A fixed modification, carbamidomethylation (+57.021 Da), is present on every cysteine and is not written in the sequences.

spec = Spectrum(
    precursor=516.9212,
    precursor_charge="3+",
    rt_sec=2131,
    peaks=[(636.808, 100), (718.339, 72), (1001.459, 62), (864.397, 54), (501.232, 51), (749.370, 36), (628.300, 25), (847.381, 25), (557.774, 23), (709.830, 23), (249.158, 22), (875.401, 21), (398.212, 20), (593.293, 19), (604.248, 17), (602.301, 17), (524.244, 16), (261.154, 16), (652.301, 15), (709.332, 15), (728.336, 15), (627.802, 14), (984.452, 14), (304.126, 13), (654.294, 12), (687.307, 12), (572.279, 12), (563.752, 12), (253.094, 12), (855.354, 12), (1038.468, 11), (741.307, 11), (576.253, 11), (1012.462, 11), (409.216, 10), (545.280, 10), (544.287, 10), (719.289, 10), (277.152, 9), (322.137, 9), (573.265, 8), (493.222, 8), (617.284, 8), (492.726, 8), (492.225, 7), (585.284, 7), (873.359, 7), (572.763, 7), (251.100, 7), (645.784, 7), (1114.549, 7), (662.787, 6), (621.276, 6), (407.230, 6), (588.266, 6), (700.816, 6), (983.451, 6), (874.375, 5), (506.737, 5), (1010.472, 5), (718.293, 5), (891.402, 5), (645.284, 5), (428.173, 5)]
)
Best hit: LYSAIHDFGFHNK, high, 99%
Theoretical neutral mass: 1547.7521 Da | Matched intensity: 67% | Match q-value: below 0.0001 | Source protein: Annexin A10 (ANXA10, Q9UJ72) | Protein positions: 256-268 | Species: Homo sapiens | Order not shown by the fragments: N12-K13
Labelled peaks: 261.154 [y2 +NK], 398.212 [y3 +H], 545.280 [y4 +F], 602.301 [y5 +G], 749.370 [y6 +F], 864.397 [y7 +D], 1001.459 [y8 +H], 501.232 [y8^2], 1114.549 [y9 +I], 557.774 [y9^2], 593.293 [y10^2 +A], 636.808 [y11^2 +S], 718.339 [y12^2 +Y], 277.152 [b2 +LY], 847.381 [y7-17], 983.451 [y8-18], 492.225 [y8-18^2], 627.802 [y11-18^2], 628.300 [y11-17^2], 709.332 [y12-18^2], 709.830 [y12-17^2], 249.158 [a2], 251.100 [YS internal], 253.094 [HD internal], 304.126 [YSA-18 internal], 322.137 [YSA internal], 409.216 [SAIH internal], 492.726 [y8-18^2+i]

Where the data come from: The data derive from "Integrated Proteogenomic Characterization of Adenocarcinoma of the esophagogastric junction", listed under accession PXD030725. The specimen is from Homo sapiens. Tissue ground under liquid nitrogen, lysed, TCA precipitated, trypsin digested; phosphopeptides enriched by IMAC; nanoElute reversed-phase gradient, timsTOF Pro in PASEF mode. Experimental condition: material: esophagogastric junction tissue. The proteins had been digested by trypsin.